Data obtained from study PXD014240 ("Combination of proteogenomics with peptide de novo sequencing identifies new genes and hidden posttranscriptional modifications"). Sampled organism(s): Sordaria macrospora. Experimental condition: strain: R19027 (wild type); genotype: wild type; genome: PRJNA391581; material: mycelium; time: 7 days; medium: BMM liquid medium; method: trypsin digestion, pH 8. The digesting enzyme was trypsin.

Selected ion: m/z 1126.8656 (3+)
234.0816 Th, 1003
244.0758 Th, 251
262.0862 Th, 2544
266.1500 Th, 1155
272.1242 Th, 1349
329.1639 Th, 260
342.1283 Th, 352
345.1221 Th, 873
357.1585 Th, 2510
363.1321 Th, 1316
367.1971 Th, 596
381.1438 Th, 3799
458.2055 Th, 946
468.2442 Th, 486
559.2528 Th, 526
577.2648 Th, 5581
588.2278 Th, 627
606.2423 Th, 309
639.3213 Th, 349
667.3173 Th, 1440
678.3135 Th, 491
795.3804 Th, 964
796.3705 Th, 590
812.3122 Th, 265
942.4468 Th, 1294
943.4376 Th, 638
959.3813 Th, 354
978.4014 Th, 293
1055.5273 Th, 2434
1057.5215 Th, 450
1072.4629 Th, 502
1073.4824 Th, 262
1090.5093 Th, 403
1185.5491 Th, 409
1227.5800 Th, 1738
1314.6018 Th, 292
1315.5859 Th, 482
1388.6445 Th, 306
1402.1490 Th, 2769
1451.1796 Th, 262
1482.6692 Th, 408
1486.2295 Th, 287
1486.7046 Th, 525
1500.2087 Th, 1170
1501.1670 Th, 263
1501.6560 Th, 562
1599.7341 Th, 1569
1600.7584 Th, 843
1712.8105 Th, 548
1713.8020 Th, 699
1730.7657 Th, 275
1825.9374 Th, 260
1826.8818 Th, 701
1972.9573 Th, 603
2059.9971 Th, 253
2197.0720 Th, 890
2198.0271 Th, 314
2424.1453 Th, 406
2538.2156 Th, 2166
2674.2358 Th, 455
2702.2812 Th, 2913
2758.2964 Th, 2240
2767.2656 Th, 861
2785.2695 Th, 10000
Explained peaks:
mz,ion
244.0758,int C(+57.02)T-H2O
262.0862,int C(+57.02)T
342.1283,int PED
357.1585,int PVC(+57.02)
363.1321,y3-H2O+
381.1438,y3+
458.2055,int TPVC(+57.02)
559.2528,y5-H2O+
577.2648,y5+
606.2423,int PEDYT
639.3213,a6+
667.3173,b6+
678.3135,y6+
795.3804,b7+
942.4468,b8+
1055.5273,b9+
1227.5800,b11+
1314.6018,b12+
1482.6692,b13-H2O+
1599.7341,b14+
1712.8105,b15+
1713.8020,b15+ 13C
1825.9374,b16+
1972.9573,b17+
2059.9971,b18+
2197.0720,b19+
2538.2156,b22+
2785.2695,b24-NH3+
Potential peptides:
- GPIDFHQFIGDSWVILFSHPEDYTPVC(+57.02)TT (confidence 0.99)
Calculated monoisotopic mass: 3377.5703 Da; Error: +1.4 ppm; Share of listed intensity explained: 63%; Bonds covered: 16 of 28; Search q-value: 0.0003; Protein match: Thioredoxin domain-containing protein (SMACR_07435, A0A8S8ZLW2); Observed mass: 3377.575 Da; Peptide ends: one end was not made by the enzyme; Order not fixed by the main ion series: G1-H6, G10-D11, W13-V14, P20-D22, P25-V26, C27-T29